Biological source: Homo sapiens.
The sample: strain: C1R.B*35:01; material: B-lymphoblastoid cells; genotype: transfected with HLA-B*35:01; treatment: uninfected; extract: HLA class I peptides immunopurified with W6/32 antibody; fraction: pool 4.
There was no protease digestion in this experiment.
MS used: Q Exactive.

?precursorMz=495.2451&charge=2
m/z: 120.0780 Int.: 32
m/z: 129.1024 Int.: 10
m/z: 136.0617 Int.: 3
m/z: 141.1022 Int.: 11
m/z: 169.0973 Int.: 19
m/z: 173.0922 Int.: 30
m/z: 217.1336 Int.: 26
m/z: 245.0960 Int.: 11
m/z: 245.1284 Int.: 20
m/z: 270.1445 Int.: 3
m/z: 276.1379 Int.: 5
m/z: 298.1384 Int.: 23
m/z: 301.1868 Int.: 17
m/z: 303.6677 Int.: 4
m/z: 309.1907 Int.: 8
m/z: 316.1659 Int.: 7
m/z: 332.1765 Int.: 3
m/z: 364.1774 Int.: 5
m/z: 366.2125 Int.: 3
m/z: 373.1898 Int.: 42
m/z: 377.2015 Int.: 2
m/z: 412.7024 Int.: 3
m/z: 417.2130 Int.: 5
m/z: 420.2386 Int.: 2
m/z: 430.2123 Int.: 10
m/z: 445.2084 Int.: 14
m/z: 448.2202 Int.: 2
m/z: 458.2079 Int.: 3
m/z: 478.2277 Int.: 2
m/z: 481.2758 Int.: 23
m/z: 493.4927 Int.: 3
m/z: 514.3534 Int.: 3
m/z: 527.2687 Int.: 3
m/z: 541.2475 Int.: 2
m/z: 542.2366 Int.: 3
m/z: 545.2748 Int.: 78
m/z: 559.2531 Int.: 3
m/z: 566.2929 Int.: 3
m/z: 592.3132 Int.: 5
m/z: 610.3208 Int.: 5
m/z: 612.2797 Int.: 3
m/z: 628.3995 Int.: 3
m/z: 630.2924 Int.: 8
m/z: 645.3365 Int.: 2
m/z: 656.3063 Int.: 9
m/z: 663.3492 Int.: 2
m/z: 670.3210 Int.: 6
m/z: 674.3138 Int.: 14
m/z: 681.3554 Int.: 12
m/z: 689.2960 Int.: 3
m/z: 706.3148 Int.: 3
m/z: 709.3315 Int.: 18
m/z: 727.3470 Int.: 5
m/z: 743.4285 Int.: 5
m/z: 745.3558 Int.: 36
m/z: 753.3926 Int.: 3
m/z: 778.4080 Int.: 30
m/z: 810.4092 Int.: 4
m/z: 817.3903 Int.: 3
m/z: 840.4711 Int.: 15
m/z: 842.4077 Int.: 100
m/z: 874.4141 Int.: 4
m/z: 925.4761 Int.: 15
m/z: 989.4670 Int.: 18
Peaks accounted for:
y(2) +GP	173.09
y(3) +K	301.19
y(4) +M(ox)	448.22
y(5) +P	545.27
y(6) +E	674.31
y(7) +A	745.36
y(8) +P	842.41
b(2) +FP	245.13
b(3) +A	316.17
b(4) +E	445.21
b(6) +PM(ox)	689.30
b(7) +K	817.39
b(8) +G	874.41
y(4)-H2O	430.21
y(5)-CH4SO	481.28
y(6)-CH4SO	610.32
y(6)-H2O	656.31
y(7)-CH4SO	681.36
y(7)-H2O	727.35
y(7)-H2O^2+	364.18
y(8)-CH4SO	778.41
y(8)-H2O^2+	412.70
b(7)-CH4SO	753.39
b(8)-CH4SO	810.41
a(2)	217.13
a(4)	417.21
internal-PA-CO	141.10
internal-PA	169.10
internal-PM(ox)	245.10
internal-M(ox)K	276.14
internal-PAE	298.14
internal-PM(ox)K	373.19
internal-PAEPM(ox)K	670.32
Ranked matches:
1) FPAEPM(ox)KGP	0.99
Chemical formula: C45H68N10O13S
Theoretical neutral mass: 988.4688 Da
Cleavages seen: 8 of 8
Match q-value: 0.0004
Protein: B-lymphocyte antigen CD20 (MS4A1, P11836)
Protein positions: 12-20
Taxon: Homo sapiens
Order taken from the database: none